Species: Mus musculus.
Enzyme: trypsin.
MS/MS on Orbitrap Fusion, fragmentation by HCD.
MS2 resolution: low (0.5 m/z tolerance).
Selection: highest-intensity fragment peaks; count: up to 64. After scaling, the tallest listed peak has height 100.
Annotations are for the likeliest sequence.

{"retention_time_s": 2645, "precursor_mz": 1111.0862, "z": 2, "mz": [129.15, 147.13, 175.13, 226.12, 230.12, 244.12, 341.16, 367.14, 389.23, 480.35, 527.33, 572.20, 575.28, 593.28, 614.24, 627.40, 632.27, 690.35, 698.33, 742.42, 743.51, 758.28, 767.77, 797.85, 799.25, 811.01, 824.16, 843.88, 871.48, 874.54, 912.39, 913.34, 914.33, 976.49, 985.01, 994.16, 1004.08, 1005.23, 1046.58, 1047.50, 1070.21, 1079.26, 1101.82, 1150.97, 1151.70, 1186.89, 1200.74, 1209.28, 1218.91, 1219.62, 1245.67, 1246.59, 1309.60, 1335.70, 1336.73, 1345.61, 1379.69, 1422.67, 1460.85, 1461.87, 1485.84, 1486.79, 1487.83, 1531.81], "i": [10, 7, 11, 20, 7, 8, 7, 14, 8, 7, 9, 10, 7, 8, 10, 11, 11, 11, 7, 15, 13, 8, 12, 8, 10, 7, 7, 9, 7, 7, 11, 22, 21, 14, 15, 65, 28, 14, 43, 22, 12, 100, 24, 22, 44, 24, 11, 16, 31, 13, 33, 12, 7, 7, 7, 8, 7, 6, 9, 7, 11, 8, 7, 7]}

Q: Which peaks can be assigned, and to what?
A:
y1-H2O 129.15
y1 147.13
y3 367.14
y4 480.35
b5 575.28
y5 627.40
b6 690.35
y6 698.33
b15^2 797.85
y7 799.25
y15^2 824.16
b16^2 871.48
y8 912.39
b9 976.49
y18-H2O^2 985.01
y18^2 994.16
parent-H2O^2 1101.82
y11 1245.67
y11 isotope 1246.59
b12 1309.60
b13 1422.67
y13 1460.85
y13 isotope 1461.87
y14 1531.81

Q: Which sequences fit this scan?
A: SFPKDDASKPVHLTAFLGYK 99%

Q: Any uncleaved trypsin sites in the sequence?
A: 1 found, after K4.

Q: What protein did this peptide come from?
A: Large ribosomal subunit protein uL3 (Rpl3, P27659), residues 31 to 50.

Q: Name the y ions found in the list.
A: y1, y3, y4, y5, y6, y7, y8, y11, y13, y14, y15 and y18.